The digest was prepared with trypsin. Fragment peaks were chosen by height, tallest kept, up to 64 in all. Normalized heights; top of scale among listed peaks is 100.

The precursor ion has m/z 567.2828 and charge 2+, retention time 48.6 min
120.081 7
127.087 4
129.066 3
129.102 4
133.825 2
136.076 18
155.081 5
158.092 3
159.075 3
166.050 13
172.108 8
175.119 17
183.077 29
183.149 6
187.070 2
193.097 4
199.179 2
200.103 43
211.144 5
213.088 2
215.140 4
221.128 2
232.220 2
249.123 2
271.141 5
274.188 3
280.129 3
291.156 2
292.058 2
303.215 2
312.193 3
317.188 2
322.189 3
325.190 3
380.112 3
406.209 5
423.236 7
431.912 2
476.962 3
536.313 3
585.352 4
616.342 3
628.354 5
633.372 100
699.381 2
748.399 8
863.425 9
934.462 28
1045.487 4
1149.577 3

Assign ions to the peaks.
175.119 y1 +R, 322.189 y2 +F, 423.236 y3 +T, 633.372 y5 +PI, 317.188 y5^2+, 748.399 y6 +D, 863.425 y7 +D, 934.462 y8 +A, 200.103 b2 +AQ, 271.141 b3 +A, 158.092 y1-NH3, 406.209 y3-NH3, 616.342 y5-NH3, 1045.487 y9-NH3, 183.077 b2-NH3, 172.108 a2, 159.075 int AD-CO, 183.149 int PI-CO, 187.070 int AD, 211.144 int PI, 213.088 int DP, 215.140 int IT, 221.128 int TF-CO, 249.123 int TF, 312.193 int PIT, 120.081 immonium F

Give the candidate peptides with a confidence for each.
AQADDPITFR, probability 0.99

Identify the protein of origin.
Coatomer subunit beta (PTSG_00644, F2TX28, Salpingoeca rosetta), residues 665 to 674.

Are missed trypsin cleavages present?
Missed sites: 0.